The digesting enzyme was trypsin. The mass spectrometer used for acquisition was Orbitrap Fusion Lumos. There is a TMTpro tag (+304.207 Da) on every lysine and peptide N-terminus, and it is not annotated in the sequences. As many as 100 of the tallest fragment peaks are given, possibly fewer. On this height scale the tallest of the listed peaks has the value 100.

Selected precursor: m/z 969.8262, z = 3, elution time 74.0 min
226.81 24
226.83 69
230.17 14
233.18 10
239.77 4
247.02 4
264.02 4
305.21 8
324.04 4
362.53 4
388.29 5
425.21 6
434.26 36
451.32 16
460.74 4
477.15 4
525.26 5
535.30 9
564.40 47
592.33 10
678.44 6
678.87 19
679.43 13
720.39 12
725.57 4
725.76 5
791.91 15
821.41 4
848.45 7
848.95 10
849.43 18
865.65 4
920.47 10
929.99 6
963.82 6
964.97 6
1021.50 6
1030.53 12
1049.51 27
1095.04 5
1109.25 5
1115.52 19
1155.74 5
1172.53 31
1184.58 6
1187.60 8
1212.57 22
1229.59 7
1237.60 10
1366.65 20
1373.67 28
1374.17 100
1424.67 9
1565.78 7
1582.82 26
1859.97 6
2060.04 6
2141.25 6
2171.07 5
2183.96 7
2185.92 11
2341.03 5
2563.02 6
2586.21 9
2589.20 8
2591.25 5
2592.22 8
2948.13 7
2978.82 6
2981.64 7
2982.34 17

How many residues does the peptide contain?
19 residues long.

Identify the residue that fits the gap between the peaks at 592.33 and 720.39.
A residue mass of 128.06, that of glutamine (Q), matches the observed gap of 128.06.

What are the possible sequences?
ETGQEAEYLPEGYRWDDLK (0.99)

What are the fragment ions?
  305.21 cleaved tag
  434.26 b1
  451.32 y1
  535.30 b2
  564.40 y2
  592.33 b3
  678.87 y8(2+)
  679.43 y3
  720.39 b4
  791.91 y10(2+)
  848.45 y11(2+)
  848.95 y11(2+) M+1
  849.43 b5
  920.47 b6
  929.99 y12(2+)
  963.82 precursor-18(3+)
  1049.51 b7
  1172.53 b17(2+)
  1184.58 a8
  1212.57 b8
  1237.60 y18(2+)
  1565.78 y10-17
  1582.82 y10
  2171.07 y15-17

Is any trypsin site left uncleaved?
1 skipped, after R14.

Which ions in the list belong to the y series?
y1, y2, y3, y8, y10, y11, y12 and y18.

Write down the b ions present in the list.
b1, b2, b3, b4, b5, b6, b7, b8 and b17.

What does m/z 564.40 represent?
The signal at m/z 564.40 corresponds to y2, namely the last 2 residues (LK), charge 1+.